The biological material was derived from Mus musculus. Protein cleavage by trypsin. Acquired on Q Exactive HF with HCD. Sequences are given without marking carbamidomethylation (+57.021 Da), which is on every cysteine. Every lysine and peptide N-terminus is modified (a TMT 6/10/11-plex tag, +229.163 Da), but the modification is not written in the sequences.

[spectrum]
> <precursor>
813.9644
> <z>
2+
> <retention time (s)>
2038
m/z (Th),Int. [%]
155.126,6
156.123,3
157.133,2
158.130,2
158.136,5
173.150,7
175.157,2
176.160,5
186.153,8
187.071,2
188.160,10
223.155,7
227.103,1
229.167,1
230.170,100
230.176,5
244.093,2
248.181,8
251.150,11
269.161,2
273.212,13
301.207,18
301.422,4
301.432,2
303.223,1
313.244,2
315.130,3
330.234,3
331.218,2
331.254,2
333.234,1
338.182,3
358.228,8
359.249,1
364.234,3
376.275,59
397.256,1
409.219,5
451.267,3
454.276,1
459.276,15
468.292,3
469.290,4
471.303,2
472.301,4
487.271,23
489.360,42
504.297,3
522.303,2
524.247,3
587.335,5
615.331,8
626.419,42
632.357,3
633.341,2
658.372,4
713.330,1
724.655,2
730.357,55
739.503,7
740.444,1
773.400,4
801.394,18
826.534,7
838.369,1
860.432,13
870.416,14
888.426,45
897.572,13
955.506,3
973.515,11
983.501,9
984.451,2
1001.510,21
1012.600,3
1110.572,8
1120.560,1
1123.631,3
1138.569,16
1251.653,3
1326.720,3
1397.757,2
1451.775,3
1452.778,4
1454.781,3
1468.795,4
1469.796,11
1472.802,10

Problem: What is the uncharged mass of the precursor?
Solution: 1625.914 Da, found by subtracting 1.00728 from the m/z and multiplying the difference by 2.

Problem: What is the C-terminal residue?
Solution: Lysine, symbol K.

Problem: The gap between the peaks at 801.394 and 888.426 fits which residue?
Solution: Observed 87.032, residue mass 87.032, matched to serine (S).

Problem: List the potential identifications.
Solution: AGEQDASIHLK
Certainty: very high
Close rivals: nothing close

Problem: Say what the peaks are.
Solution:
mz,ion
187.07,internal GE
223.16,internal IH-CO
230.17,whole tag
244.09,internal QD
251.15,internal IH
273.21,a1
301.21,b1
315.13,internal GEQ
330.23,a2
338.18,internal SIH
358.23,b2
359.25,y1-NH3
364.23,internal IHL
376.28,y1
409.22,internal ASIH
451.27,internal SIHL
459.28,a3
487.27,b3
489.36,y2
587.34,a4
615.33,b4
626.42,y3
713.33,b5-NH3
730.36,b5
739.50,y4
773.40,a6
801.39,b6
826.53,y5
860.43,a7
870.42,b7-H2O
888.43,b7
897.57,y6
973.52,a8
983.50,b8-H2O
1001.51,b8
1012.60,y7
1110.57,a9
1120.56,b9-H2O
1123.63,y8-NH3
1138.57,b9
1251.65,b10
1326.72,y10